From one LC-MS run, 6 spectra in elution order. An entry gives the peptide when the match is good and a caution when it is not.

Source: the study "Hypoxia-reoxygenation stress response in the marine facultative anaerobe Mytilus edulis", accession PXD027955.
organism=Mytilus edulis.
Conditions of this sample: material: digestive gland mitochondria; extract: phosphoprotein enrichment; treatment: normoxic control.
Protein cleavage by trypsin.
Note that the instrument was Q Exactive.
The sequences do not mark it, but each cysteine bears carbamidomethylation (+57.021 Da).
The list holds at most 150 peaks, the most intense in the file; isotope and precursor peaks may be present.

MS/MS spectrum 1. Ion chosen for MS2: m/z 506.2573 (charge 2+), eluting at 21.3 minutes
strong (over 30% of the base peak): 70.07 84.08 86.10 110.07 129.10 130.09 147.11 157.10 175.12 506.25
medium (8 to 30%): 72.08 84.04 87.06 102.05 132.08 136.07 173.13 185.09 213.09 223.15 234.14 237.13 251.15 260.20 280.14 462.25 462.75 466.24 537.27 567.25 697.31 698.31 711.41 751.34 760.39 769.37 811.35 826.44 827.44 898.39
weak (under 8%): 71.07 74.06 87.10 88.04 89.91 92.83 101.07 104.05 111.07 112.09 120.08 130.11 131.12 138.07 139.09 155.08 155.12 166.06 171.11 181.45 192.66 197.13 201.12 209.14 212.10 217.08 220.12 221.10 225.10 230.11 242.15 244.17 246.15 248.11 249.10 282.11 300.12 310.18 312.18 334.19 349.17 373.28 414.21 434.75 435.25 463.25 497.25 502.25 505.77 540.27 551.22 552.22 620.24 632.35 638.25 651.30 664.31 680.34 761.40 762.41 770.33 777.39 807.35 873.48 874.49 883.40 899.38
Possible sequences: no peptide assigned

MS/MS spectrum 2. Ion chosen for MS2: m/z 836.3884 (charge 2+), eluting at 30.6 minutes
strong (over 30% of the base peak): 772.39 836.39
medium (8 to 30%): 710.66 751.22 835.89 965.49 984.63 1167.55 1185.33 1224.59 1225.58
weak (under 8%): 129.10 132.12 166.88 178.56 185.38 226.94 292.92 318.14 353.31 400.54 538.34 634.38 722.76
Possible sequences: none found

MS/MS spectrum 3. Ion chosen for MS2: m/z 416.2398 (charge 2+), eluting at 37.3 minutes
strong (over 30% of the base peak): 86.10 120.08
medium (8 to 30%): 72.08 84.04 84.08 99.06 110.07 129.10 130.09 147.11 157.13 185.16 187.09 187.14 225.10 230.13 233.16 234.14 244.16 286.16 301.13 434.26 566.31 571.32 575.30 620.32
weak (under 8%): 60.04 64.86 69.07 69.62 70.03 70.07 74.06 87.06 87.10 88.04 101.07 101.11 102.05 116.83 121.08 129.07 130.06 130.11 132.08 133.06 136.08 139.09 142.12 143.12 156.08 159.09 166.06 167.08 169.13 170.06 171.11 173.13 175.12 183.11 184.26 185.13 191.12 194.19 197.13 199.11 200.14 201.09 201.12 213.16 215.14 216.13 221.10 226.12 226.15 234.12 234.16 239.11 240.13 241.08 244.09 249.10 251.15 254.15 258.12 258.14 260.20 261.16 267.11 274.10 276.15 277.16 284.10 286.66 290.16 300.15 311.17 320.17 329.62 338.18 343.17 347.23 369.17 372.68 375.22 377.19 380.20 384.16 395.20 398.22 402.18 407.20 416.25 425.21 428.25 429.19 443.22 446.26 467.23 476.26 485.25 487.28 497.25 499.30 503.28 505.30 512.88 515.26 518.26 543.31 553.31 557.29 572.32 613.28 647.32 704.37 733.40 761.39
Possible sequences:
#1 LFHSSLK (confidence 0.25)
#2 LFHSSIK (confidence 0.25)
#3 another sequence or form (confidence 0.50)
Peak labels under the best match: imm(L/I) (86.10) | imm(F) (120.08) | imm(K-NH3) (84.08) | y1-H2O+ (129.10) | imm(H) (110.07) | a2+ (233.16) | y1+ (147.11) | y5+ (571.32) | y1-NH3+ (130.09) | y5++ (286.16) | y4+ (434.26) | y3+ (347.23) | imm(L/I) M+1 (87.10) | internal HSSL (425.21) | imm(F) M+1 (121.08) | y2+ (260.20) | y5++ M+1 (286.66) | b3+ (398.22) | imm(S) (60.04) | a2+ M+1 (234.16) | b4+ (485.25) | y5-H2O+ (553.31) | b2+ (261.16) | b4-H2O+ (467.23) | y4-H2O+ (416.25) | imm(K) (101.11) | y1-H2O+ M+1 (130.11) | b4-H2O++ (234.12)

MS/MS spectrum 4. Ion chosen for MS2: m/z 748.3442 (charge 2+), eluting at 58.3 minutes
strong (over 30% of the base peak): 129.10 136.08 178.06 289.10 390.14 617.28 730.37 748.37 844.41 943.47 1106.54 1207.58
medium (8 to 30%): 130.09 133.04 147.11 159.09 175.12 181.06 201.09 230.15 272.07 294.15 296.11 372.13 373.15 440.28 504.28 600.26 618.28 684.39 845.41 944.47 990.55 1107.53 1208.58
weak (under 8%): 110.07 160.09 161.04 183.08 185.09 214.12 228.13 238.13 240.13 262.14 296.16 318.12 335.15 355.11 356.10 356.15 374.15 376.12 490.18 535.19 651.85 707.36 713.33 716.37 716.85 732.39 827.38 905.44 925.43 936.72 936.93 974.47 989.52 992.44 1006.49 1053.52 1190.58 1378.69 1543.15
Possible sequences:
#1 CQTVKCDLGVCR (confidence 0.70)
#2 another sequence or form (confidence 0.30)
Peak labels: y10+ (1207.58) | y9+ (1106.54) | b2+ (289.10) | b3+ (390.14) | b3-H2O+ (372.13) | y10+ M+1 (1208.58) | a1+ (133.04) | y1+ (175.12) | b2-NH3+ (272.07) | y2+ (335.15) | y2-NH3+ (318.12)

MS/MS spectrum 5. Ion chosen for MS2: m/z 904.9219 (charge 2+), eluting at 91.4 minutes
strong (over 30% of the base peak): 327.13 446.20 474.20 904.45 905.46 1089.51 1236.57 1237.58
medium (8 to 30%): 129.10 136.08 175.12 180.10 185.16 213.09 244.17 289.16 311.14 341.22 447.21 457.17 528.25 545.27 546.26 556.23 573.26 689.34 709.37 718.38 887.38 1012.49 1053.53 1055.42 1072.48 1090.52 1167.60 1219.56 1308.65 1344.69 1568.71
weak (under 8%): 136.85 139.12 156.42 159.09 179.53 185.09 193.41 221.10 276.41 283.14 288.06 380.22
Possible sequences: no confident match

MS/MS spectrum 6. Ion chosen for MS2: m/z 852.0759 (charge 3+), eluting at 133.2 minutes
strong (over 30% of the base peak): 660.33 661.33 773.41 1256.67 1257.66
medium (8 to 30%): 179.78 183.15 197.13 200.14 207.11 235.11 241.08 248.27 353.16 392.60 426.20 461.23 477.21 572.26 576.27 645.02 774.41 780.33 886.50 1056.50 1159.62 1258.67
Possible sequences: not identified